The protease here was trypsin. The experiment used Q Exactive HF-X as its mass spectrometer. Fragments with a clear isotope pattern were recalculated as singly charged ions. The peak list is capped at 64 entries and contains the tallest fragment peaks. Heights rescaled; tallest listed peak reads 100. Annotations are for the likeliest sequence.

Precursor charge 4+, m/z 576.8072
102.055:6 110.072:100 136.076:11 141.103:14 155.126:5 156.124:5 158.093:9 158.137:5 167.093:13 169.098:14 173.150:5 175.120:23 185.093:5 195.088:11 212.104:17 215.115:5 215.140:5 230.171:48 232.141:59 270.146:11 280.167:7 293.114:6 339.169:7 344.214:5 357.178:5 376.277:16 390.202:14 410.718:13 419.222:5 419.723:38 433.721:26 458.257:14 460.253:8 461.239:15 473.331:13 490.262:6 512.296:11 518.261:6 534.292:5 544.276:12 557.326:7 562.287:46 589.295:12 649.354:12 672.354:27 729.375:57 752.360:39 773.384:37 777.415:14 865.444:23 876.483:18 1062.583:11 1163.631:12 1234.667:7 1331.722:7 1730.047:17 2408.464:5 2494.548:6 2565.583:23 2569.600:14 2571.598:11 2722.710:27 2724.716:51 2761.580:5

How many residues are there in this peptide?
The peptide is 19 residues long.

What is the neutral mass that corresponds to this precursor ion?
Take the m/z, subtract 1.00728, multiply what remains by 4, and you get 2303.200 Da.

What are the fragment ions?
110.072,imm. H
230.171,whole tag
562.287,b(3)
773.384,b(5)
175.120,y(1)
876.483,y(7)
461.239,b(2)
777.415,y(6)
390.202,b(1)
1163.631,y(10)
649.354,y(5)
544.276,b(3)-H2O
1062.583,y(9)
512.296,y(4)
270.146,internal ATP
158.093,y(1)-NH3
1331.722,y(12)
1234.667,y(11)
534.292,a(3)
357.178,internal SPAT

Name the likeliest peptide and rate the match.
1. (tmt)-C(cam)ATPNISPATSVVQHSHLR, firm

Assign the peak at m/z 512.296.
m/z 512.296 is labelled y(4), which refers to the last 4 residues (SHLR), charge 1+.

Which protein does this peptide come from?
BTB/POZ domain-containing protein KCTD3 (KCTD3, Q9Y597), residues 606 to 624.

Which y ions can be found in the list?
y1, y4, y5, y6, y7, y9, y10, y11 and y12.